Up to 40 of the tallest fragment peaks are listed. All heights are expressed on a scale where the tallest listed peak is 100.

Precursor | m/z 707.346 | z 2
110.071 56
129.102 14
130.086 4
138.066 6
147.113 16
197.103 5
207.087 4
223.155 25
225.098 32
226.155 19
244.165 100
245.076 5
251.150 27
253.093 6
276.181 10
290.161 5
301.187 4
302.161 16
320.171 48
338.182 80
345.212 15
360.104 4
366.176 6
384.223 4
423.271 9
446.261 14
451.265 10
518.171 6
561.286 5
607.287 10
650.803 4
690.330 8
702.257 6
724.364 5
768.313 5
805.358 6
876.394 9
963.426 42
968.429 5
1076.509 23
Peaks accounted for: 147.113 is y1 +K, 244.165 is y2 +P, 345.212 is y3 +T, 446.261 is y4 +T, 561.286 is y5 +D, 690.330 is y6 +E, 805.358 is y7 +D, 876.394 is y8 +A, 963.426 is y9 +S, 1076.509 is y10 +L, 607.287 is y11++ +H, 650.803 is y12++ +S, 338.182 is b3 +ISH, 451.265 is b4 +L, 724.364 is b7 +SAD, 968.429 is b9 +ED, 129.102 is y1-H2O, 130.086 is y1-NH3, 226.155 is y2-H2O, 320.171 is b3-H2O, 423.271 is a4, 197.103 is internal SH-CO, 207.087 is internal SH-H2O, 223.155 is internal HL-CO, 225.098 is internal SH, 245.076 is internal DE, 251.150 is internal HL, 360.104 is internal DED, 110.071 is H immonium
Proposed sequence: ISHLSADEDTTPK - 0.99
Mods: none | Formula: C59H96N16O24 | Matched intensity: 89% | Backbone bonds with an ion: 12 of 12 | Order not shown by the fragments: none

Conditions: Sample details: run type: standard. Fragmented using HCD. Sample: chemically synthesised peptides.